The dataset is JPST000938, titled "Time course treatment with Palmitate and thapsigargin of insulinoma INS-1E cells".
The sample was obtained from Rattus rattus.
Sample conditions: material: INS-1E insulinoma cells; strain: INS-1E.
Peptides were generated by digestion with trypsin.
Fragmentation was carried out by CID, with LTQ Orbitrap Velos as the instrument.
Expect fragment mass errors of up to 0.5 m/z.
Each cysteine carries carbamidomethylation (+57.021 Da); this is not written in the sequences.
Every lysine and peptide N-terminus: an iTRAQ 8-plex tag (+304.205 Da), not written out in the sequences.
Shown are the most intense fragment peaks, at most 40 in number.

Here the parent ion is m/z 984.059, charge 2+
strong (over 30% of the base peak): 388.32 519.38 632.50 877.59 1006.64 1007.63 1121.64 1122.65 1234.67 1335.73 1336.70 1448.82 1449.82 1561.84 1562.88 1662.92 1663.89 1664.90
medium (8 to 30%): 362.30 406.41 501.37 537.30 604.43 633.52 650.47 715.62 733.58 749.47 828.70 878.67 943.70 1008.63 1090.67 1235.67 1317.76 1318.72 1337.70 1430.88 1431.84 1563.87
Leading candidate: TLLTLDEQVLSFQR, almost certain, 99%
Modified residues: only the fixed ones
Calculated monoisotopic mass: 1966.1042 Da
Matched intensity: 77%
Bonds covered: 10 of 13
Fragment assignments:
mz,ion
406.41,b1
501.37,b2-H2O
519.38,b2
537.30,y4
604.43,a3
632.50,b3
633.52,b3 13C
650.47,y5
715.62,b4-H2O
733.58,b4
749.47,y6
828.70,b5-H2O
877.59,y7
878.67,y7 13C
943.70,b6-H2O
1006.64,y8
1007.63,y8 13C
1090.67,b7
1121.64,y9
1122.65,y9 13C
1234.67,y10
1235.67,y10 13C
1317.76,b9
1335.73,y11
1336.70,y11 13C
1430.88,b10
1431.84,b10 13C
1448.82,y12
1449.82,y12 13C
1561.84,y13
1562.88,y13 13C